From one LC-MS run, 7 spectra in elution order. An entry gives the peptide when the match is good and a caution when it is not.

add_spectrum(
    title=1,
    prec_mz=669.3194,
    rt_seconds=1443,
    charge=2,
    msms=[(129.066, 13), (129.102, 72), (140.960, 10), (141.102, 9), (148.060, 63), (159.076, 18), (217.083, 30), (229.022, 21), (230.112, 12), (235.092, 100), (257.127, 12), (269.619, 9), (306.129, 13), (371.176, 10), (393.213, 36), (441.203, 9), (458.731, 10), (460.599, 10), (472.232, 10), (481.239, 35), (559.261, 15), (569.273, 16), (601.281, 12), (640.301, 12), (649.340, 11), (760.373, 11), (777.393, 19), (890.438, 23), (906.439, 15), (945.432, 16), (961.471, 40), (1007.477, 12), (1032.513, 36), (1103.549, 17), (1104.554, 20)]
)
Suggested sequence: KYTPSGQAGAAASE - fairly confident, 90%
Modifications: none; Explained intensity: 63%; Species: Homo sapiens; Measured neutral mass: 1336.624 Da
Assignments:
y2	235.092
y1	148.060
b10	961.471
b11	1032.513
b3	393.213
b10^2	481.239
y2-H2O	217.083
b9	890.438
b12 isotope	1104.554
internal-AS	159.076
b12	1103.549
y11	945.432
y3	306.129
internal-AG	129.066
internal-GQA	257.127
internal-AAS	230.112
b10-H2O^2	472.232

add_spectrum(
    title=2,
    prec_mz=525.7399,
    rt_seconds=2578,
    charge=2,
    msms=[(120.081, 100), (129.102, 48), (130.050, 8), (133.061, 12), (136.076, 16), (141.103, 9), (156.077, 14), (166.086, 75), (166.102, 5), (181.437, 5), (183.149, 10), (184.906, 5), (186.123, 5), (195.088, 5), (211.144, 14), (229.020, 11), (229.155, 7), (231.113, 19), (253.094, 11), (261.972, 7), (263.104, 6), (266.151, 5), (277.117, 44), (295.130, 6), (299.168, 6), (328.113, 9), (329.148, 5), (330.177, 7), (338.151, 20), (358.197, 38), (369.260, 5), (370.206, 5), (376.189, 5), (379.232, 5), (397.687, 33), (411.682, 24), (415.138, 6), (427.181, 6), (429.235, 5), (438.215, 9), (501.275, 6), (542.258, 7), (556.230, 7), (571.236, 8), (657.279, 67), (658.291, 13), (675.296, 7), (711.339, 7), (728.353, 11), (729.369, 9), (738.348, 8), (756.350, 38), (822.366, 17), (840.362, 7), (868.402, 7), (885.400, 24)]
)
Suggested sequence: K[+57.0215]GSPDDVEF - doubtful, 25%; else KGSPD[+57.0215]DVEF - doubtful, 25%; else [+57.0215]-KGSPDDVEF - doubtful, 15%
Localization is not certain.
Measured neutral mass: 1049.465 Da
Assignments under the best match:
F immonium	120.081
y1	166.086
b6	657.279
y2-H2O	277.117
b7	756.350
b8	885.400
a7	728.353
internal-PDD	328.113
b7-H2O	738.348
b5	542.258
b3	330.177
internal-PDDVE	556.230
internal-PDDV	427.181
y2	295.130
b6^2	329.148
y3-H2O	376.189

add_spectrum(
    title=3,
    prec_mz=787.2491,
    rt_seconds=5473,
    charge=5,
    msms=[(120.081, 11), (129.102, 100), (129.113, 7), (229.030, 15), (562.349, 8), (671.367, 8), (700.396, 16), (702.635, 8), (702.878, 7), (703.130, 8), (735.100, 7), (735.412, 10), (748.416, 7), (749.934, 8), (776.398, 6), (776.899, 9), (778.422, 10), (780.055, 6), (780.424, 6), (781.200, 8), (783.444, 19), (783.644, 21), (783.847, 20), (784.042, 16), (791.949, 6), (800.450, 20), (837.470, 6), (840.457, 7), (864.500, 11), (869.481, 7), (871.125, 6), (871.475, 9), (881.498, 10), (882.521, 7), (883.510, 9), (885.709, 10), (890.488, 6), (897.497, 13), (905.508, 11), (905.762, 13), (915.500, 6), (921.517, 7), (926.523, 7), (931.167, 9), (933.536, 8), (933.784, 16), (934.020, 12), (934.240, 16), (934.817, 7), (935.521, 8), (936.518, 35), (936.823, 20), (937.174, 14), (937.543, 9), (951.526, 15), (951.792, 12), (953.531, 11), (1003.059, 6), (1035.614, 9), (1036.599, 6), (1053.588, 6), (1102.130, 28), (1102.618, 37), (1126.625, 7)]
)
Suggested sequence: KALGVGFATRQVGNVTKPTVIISQEGDKVVIRTLSTF at M+2 - fairly confident, 90%
Modifications: none; Explained intensity: 28%; Species: Homo sapiens; Measured neutral mass: 3931.209 Da (M+2 peak)
Assignments:
y20^2	1102.130
precursor-NH3^5 isotope	783.644
b16^2	800.450
precursor-NH3^5 2nd isotope	783.847
precursor-NH3^5	783.444
b14^2	700.396
precursor-NH3^5 3rd isotope	784.042
b17^2	864.500
y17^2	953.531
F immonium	120.081
y9	1035.614
b15^2	749.934
y15^2	840.457
R immonium	129.113
y7	837.470
b16-NH3^2	791.949
y19^2	1053.588
y18^2	1003.059

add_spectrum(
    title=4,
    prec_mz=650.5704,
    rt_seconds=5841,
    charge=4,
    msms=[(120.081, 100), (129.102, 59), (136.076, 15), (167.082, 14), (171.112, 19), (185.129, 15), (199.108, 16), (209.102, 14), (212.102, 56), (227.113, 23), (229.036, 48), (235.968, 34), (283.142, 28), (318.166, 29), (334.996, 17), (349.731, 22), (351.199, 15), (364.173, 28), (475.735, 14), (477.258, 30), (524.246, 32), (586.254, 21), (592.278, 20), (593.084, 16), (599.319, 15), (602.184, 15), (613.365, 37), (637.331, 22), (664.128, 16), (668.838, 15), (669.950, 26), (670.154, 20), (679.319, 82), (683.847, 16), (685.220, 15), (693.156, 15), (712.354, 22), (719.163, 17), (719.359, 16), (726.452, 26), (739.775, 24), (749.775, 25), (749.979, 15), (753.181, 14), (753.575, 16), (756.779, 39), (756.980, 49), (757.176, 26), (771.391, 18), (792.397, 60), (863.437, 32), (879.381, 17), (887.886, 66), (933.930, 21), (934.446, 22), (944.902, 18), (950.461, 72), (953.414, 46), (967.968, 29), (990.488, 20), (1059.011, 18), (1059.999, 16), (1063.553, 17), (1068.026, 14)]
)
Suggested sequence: ALTNAVAHVDDM[+15.9949]PNALSALSDLHAH - leaning, 75%; else ALTNAVAHVDDMP[+15.9949]NALSALSDLHAH - doubtful, 10%
Localization is not certain.
Species: Homo sapiens; Measured neutral mass: 2598.252 Da
Assignments under the best match:
y6	679.319
y9	950.461
y7	792.397
y8	863.437
y4	477.258
internal-PNA	283.142
y3	364.173
y2	227.113
y5	592.278
y10	1063.553
b2	185.129
y9^2	475.735
y2-H2O	209.102

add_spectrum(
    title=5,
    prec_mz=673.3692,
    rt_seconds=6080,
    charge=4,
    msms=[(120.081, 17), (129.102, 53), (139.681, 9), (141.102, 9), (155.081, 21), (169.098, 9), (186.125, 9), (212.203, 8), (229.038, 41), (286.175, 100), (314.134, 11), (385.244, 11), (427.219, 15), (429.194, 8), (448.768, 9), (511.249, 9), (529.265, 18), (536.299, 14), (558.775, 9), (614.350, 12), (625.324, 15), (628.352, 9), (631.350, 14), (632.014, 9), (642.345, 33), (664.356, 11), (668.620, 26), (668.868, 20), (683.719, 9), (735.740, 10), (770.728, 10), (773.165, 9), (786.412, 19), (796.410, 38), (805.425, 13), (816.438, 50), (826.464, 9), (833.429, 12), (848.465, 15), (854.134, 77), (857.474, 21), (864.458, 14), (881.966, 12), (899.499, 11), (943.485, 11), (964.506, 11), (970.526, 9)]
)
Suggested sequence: KSPESLPGPALEDIAIKWEDKVPGL at M+1 - fairly confident, 90%
Modifications: none; Explained intensity: 42%; Species: Homo sapiens; Measured neutral mass: 2689.448 Da (M+1 peak)
Assignments:
y3	286.175
b8	796.410
b6	642.345
precursor-H2O^4	668.620
precursor-H2O^4 isotope	668.868
b5	529.265
internal-PESL	427.219
b6-NH3	625.324
y9^2	536.299
a6	614.350
b10	964.506
internal-SPE	314.134
y4	385.244
y8	943.485
y17^3	632.014
y11^2	628.352
b5-H2O	511.249
internal-ALED	429.194

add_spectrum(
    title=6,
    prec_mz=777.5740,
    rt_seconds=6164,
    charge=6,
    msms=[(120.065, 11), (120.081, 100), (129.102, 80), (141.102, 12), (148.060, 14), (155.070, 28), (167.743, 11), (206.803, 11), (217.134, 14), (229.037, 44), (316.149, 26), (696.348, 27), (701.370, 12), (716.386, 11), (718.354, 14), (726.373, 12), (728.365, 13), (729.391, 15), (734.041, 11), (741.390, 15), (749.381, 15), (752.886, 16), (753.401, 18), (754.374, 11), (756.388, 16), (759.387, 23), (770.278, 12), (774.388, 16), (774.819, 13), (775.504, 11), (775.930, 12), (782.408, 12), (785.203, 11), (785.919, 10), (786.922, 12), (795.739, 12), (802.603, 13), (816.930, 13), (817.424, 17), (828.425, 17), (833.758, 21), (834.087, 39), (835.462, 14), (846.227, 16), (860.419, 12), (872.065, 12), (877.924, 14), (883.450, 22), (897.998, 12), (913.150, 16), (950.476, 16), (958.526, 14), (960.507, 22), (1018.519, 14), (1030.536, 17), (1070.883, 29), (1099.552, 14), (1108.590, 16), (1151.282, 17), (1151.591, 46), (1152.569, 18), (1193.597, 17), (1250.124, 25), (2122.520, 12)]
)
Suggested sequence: KTLDSWRDEFLIQASPRDPENFPFVVLGNKIDLENRQVAT at M+2 - fairly confident, 90%
Modifications: none; Explained intensity: 31%; Species: Homo sapiens; Measured neutral mass: 4659.400 Da (M+2 peak)
Assignments:
F immonium	120.081
b21^3 isotope	834.087
b11^2	696.348
internal-LDS	316.149
b21^2	1250.124
b21^3	833.758
y7	817.424
precursor-NH3^6	774.388
b12^2	752.886
y13^2	729.391
y17^2	958.526
y15^2	835.462
b13^2	816.930
b20^3	795.739
y1	120.065
y14^2	785.919

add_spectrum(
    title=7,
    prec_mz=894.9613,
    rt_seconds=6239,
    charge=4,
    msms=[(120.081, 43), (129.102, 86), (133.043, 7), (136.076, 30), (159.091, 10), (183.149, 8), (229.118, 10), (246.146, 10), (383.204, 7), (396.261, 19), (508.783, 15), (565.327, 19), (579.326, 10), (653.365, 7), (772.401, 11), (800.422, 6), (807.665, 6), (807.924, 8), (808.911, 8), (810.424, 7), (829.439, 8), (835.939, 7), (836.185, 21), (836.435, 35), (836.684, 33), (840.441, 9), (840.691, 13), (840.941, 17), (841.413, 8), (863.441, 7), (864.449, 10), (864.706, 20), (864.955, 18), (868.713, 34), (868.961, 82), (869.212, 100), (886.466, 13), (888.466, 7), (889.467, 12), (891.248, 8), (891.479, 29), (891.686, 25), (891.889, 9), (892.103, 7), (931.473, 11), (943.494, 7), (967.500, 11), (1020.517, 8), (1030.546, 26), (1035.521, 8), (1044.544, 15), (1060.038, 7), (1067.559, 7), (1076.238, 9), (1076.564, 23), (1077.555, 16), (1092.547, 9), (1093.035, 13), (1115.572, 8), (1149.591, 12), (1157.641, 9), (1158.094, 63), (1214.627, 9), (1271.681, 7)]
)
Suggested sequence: KLAMQE[+57.0215]FMILPVGAANFREAMRIGAEVYHNL - doubtful, 20%; else KLAMQEFM[+57.0215]ILPVGAANFREAMRIGAEVYHNL - doubtful, 10%; else KLAM[+57.0215]QEFMILPVGAANFREAMRIGAEVYHNL - doubtful, 5%
Localization is not certain.
Measured neutral mass: 3575.816 Da
Assignments under the best match:
y21^2	1158.094
F immonium	120.081
Y immonium	136.076
y24^3	891.479
b16^2	886.466
b9	1149.591
y21^3	772.401
y2	246.146
y2-NH3	229.118
y22^2	1214.627
b15^2	829.439
y19^2	1060.038
y3	383.204

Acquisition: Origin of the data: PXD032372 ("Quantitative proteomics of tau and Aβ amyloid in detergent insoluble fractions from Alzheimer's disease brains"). Taxonomy: Homo sapiens. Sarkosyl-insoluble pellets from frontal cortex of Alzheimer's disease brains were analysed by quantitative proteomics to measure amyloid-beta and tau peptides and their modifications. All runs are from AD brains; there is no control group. Recorded for this sample: material: frontal cortex; clinical group: Alzheimer's disease. Proteolytic enzyme: Lys-N. Instrument: Orbitrap Eclipse; fragmentation: HCD.